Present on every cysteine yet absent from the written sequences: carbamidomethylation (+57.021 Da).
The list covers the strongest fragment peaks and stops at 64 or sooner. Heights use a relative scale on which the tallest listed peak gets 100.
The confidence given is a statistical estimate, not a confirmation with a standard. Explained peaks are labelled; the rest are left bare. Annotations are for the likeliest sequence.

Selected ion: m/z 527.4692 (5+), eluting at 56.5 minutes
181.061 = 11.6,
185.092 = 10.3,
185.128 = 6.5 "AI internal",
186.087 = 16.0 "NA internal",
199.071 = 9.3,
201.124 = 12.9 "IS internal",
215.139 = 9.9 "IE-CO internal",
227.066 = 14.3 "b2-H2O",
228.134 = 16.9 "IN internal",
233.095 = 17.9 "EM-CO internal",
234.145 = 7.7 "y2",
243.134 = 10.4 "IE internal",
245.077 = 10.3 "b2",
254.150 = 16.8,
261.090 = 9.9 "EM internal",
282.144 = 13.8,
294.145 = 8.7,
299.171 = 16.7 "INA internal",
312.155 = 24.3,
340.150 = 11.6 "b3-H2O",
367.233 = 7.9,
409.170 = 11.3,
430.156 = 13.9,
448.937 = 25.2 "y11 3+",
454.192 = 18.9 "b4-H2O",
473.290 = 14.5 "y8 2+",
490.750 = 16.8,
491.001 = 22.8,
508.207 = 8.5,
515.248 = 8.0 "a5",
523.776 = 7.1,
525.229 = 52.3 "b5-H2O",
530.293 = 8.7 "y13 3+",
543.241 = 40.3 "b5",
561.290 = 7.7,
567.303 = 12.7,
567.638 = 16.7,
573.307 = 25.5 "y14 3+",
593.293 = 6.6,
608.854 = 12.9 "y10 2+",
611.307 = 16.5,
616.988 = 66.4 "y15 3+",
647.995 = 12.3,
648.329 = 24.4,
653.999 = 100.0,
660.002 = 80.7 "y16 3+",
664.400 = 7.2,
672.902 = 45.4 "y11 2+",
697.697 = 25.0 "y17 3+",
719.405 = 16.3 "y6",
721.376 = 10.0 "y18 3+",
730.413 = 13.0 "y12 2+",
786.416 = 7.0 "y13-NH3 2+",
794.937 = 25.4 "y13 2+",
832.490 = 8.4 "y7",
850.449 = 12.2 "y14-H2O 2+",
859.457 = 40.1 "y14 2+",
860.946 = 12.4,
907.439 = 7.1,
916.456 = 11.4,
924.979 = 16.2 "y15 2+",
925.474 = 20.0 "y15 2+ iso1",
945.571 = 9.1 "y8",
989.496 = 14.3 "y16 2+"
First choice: EDINAIEMEEDKRDLISREISK
Match probability: 99%
Calculated mass: 2632.3014 Da; Precursor mass error: +3.1 ppm; Bond coverage: 14 of 21; Protein match: RNA-binding protein 25 (RBM25, P49756); Protein's organism: Homo sapiens; Precursor neutral mass: 2632.310 Da; Residues whose order the peaks leave open: E1-D2, I3-N4, R13-D14, S17-I20, S21-K22

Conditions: This sample is of Homo sapiens origin. Experimental condition: strain: U2OS; treatment: untreated; time: 0 h; extract: His10-SUMO-2 conjugate purification (denaturing). Protease: trypsin. Fragmentation was done with HCD.